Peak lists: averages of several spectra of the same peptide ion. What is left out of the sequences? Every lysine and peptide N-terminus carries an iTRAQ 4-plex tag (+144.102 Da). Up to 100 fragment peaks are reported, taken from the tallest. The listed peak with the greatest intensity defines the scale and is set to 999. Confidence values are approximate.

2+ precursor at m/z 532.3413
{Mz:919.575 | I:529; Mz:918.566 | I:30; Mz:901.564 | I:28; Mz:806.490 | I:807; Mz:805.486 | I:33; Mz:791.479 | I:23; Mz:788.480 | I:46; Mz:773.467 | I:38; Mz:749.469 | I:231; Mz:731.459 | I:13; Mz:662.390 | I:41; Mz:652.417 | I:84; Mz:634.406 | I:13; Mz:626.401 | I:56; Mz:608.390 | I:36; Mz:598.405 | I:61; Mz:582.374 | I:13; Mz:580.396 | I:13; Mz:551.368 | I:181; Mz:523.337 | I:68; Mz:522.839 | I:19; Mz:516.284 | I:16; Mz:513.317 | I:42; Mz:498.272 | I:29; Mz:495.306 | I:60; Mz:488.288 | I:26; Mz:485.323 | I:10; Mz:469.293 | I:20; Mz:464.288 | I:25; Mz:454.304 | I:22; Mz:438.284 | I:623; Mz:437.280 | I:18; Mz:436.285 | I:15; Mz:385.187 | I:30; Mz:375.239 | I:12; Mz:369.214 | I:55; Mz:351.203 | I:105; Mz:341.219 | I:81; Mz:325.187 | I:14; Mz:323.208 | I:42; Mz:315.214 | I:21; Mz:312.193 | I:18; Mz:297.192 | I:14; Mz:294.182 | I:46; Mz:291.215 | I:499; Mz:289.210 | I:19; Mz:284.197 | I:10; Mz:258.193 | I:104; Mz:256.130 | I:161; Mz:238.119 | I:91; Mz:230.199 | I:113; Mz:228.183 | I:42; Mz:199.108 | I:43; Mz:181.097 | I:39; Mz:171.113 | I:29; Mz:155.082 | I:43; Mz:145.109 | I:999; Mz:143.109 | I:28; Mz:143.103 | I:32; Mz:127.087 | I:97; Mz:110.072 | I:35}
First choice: IGPTIFK
Confidence: 0.99
Mods: only the fixed ones | Share of listed intensity explained: 78% | Backbone bonds with an ion: 6 of 6 | Order not fixed by the main ion series: none
Ion assignments:
- 127.09: internal-GP-CO
- 145.11: whole tag
- 155.08: internal-GP
- 171.11: internal-PT-CO
- 181.10: internal-PT-H2O
- 199.11: internal-PT
- 230.20: a1
- 238.12: internal-GPT-H2O
- 256.13: internal-GPT
- 258.19: b1
- 291.22: y1
- 294.18: internal-PTI-H2O
- 312.19: internal-PTI
- 315.21: b2
- 369.21: internal-GPTI
- 375.24: y5²⁺
- 438.28: y2
- 485.32: a4
- 495.31: b4-H2O
- 513.32: b4
- 523.34: parent-H2O²⁺
- 551.37: y3
- 598.41: a5
- 608.39: b5-H2O
- 626.40: b5
- 634.41: y4-H2O
- 652.42: y4
- 731.46: y5-H2O
- 749.47: y5
- 773.47: b6
- 788.48: y6-H2O
- 806.49: y6

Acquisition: Taxonomy: Plasmodium falciparum. Fragmentation was carried out by HCD.